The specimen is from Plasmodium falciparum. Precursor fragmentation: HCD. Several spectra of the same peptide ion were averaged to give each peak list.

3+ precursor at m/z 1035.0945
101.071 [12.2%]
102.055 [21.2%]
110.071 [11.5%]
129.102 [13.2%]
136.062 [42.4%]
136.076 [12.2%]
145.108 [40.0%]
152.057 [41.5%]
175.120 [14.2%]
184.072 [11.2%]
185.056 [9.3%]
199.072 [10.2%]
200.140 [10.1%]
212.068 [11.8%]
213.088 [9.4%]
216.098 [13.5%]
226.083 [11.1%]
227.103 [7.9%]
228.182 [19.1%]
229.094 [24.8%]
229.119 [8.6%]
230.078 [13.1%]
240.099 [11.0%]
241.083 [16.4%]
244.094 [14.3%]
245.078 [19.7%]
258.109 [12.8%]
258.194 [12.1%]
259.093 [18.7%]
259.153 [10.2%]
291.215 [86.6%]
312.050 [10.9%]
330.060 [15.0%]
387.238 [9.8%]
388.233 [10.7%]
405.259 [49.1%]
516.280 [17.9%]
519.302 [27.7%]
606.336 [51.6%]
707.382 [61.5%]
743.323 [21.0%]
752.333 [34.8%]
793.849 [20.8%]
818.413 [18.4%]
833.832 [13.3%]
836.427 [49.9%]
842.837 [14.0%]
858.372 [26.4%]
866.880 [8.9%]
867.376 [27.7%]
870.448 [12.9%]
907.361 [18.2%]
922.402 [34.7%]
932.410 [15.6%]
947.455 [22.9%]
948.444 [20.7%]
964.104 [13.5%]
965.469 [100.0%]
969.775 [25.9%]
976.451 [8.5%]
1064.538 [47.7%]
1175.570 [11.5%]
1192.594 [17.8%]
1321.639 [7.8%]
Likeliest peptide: [+144.1021]-LEEERS[+79.9663]NTC[+57.0215]EET[+79.9663]EQVEETSNNK[+144.1021]
Est. probability: 65%
Other possibilities: [+144.1021]-LEEERSNT[+79.9663]C[+57.0215]EET[+79.9663]EQVEETSNNK[+144.1021] (prob. 20%); [+144.1021]-LEEERS[+79.9663]NT[+79.9663]C[+57.0215]EETEQVEETSNNK[+144.1021] (prob. 10%)
Localization is not certain.
What each peak is, taking the likeliest candidate:
101.07	immonium Q
102.06	immonium E
145.11	intact tag
216.10	int NT
229.09	int NN
229.12	int VE
240.10	int EQ-H2O
241.08	int EE-H2O
258.11	int EQ
258.19	b1
259.09	int EE
291.22	y1
387.24	b2
388.23	y2-NH3
405.26	y2
516.28	b3
519.30	y3
606.34	y4
707.38	y5
743.32	y11-NH3^2
752.33	b11-H3PO4^2
818.41	y6-H2O
836.43	y6
842.84	b12-H3PO4^2
870.45	b6-H3PO4
907.36	b13-H3PO4^2
947.46	y7-H2O
948.44	y7-NH3
965.47	y7
1064.54	y8
1175.57	y9-NH3
1192.59	y9
1321.64	y10